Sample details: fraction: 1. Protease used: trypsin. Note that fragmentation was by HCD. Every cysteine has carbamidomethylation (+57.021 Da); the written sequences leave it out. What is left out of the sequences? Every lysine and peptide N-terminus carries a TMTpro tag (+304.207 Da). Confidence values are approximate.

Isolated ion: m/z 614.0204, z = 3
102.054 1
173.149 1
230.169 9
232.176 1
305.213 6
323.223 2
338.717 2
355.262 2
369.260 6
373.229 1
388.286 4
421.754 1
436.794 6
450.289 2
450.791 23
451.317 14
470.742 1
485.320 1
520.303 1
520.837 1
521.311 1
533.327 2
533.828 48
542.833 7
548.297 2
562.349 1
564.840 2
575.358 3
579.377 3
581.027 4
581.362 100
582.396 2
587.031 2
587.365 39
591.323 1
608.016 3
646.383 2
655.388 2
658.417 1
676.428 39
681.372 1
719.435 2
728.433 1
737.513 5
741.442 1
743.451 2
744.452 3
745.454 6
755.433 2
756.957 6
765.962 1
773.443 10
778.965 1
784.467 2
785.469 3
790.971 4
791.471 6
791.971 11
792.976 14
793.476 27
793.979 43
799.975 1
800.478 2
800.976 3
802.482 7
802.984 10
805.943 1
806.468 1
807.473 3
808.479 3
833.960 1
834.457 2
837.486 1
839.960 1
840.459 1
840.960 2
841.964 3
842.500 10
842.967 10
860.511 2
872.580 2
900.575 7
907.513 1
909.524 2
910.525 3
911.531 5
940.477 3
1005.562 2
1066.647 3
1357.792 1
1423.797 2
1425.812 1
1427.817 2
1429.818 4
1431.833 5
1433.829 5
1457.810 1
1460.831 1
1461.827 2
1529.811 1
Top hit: KYPS(+79.97)PQK [very strong, 99%]
Modifications: phosphorylation on S4
Formula: C63[13C]21H138N13[15N]6O23P
Calculated mass: 1839.0477 Da
Precursor mass error: -4.5 ppm
Intensity explained: 47%
Backbone bonds with an ion: 5 of 6
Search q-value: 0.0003
Measured neutral mass: 1839.039 Da
Fragment ions:
mz,ion
451.32,y1 +K
579.38,y2 +Q
676.43,y3 +P
338.72,y3^2
940.48,y5 +PS(+79.97)
470.74,y5^2
737.51,b1 +K
369.26,b1^2
900.58,b2 +Y
450.79,b2^2
562.35,y2-17
658.42,y3-18
745.45,y4-98
373.23,y4-98^2
842.50,y5-98
421.75,y5-98^2
1005.56,y6-98
1066.65,b4-98
533.83,b4-98^2
646.38,b6-98^2
872.58,a2
581.36,precursor-98^3
608.02,precursor-18^3
305.21,whole tag